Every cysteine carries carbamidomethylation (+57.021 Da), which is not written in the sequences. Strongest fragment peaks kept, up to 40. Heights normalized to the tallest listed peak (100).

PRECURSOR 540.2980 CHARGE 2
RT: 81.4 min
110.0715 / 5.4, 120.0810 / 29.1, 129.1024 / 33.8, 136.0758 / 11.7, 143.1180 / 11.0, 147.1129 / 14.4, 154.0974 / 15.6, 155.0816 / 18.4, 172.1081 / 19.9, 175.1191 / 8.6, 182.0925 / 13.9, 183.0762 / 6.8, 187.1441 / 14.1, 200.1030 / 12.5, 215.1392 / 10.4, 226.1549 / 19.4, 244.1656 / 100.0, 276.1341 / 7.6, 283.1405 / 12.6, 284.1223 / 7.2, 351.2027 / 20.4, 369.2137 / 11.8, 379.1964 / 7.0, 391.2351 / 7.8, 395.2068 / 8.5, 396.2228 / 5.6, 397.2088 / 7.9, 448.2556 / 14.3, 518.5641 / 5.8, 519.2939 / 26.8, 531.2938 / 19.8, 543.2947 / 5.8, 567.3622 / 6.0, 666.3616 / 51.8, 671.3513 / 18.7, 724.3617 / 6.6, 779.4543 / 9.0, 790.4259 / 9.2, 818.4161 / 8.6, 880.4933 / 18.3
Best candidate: QATIFAGFPK 99%
PTMs: none; Formula: C52H78N12O13; Theoretical neutral mass: 1078.5811 Da; Bonds covered: 7 of 9; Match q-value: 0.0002; Protein match: acetyl-CoA C-acetyltransferase (GEV33_013889, A0A8J6H6D4); Taxon: Tenebrio molitor
Peak annotations: 147.1129 [y1] | 244.1656 [y2] | 391.2351 [y3] | 448.2556 [y4] | 519.2939 [y5] | 666.3616 [y6] | 880.4933 [y8] | 200.1030 [b2] | 129.1024 [y1-H2O] | 226.1549 [y2-H2O] | 182.0925 [b2-H2O] | 183.0762 [b2-NH3] | 283.1405 [b3-H2O] | 284.1223 [b3-NH3] | 396.2228 [b4-H2O] | 397.2088 [b4-NH3] | 543.2947 [b5-H2O] | 671.3513 [b7-H2O] | 818.4161 [b8-H2O] | 172.1081 [a2] | 531.2938 [precursor-H2O^2] | 187.1441 [internal TI-CO] | 215.1392 [internal TI] | 276.1341 [internal FAG] | 120.0810 [imm(F)]

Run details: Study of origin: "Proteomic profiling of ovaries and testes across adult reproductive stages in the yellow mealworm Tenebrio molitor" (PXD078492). Sample species: Tenebrio molitor. Sample details: material: ovary; time: 1 days post-eclosion. The peptides result from digestion with trypsin. Instrument used: Q Exactive HF. Fragmentation used: HCD.